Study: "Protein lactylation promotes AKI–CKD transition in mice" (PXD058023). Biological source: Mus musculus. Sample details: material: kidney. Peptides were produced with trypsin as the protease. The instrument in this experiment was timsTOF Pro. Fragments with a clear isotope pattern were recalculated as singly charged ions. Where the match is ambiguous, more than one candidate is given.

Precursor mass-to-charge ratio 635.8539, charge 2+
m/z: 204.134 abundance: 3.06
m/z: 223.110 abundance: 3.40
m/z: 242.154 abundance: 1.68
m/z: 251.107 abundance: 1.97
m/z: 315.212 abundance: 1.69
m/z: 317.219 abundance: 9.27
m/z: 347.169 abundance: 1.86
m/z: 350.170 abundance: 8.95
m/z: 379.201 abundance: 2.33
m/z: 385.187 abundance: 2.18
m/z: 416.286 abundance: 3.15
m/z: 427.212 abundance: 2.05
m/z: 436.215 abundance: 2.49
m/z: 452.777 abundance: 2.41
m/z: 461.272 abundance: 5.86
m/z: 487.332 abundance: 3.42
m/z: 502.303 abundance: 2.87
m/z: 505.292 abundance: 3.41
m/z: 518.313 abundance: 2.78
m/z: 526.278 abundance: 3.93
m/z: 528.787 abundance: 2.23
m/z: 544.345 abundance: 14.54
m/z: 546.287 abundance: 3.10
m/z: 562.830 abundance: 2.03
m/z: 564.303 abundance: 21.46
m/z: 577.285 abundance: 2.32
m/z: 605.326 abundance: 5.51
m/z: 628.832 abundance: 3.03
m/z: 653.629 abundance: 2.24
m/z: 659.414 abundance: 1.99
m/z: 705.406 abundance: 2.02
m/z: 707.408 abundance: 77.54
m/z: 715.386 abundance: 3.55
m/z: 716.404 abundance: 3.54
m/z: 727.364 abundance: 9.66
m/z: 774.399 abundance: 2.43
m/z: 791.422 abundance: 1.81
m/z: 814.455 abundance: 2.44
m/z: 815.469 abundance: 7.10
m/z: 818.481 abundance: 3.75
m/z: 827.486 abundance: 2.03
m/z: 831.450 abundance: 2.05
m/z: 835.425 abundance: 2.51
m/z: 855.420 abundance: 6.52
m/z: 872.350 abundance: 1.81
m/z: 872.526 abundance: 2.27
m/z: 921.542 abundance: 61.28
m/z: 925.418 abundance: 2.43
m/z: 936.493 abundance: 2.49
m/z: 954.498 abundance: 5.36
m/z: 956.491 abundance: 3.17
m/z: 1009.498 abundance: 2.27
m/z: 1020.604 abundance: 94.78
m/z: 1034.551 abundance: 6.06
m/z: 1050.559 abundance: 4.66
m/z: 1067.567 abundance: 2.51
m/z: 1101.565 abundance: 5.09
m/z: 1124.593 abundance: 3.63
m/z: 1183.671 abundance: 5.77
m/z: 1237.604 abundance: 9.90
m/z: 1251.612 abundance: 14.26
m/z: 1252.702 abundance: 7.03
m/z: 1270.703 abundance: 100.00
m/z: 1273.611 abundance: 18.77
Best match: SYVK(+86.04)YQVIGK
Match confidence: 90%
Modifications: hydroxyisobutyrylation on K4 | Molecular formula: C60H95N13O17 | Calculated mass: 1269.6969 Da | Precursor mass error: -2.9 ppm | Bonds covered: 9 of 9 | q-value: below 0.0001 | Source protein: Endonuclease G, mitochondrial (Endog, O08600) | Protein positions: 208-217 | Organism: Mus musculus | Observed mass: 1269.693 Da | Residues the ladder does not order: none
Peak annotations: 1270.703 [prec] | 1020.604 [y8] | 707.408 [y6] | 921.542 [y7] | 564.303 [b4] | 544.345 [y5] | 727.364 [b5] | 317.219 [y3] | 350.170 [b3] | 855.420 [b6] | 461.272 [y7^2+] | 1183.671 [y9] | 605.326 [int(VK(+86.04)YQ)] | 954.498 [b7] | 1050.559 [b8-17] | 1124.593 [b9] | 223.110 [a2] | 416.286 [y4] | 546.287 [b4-18] | 204.134 [y2] | 1067.567 [b8] | 936.493 [b7-18] | 251.107 [b2]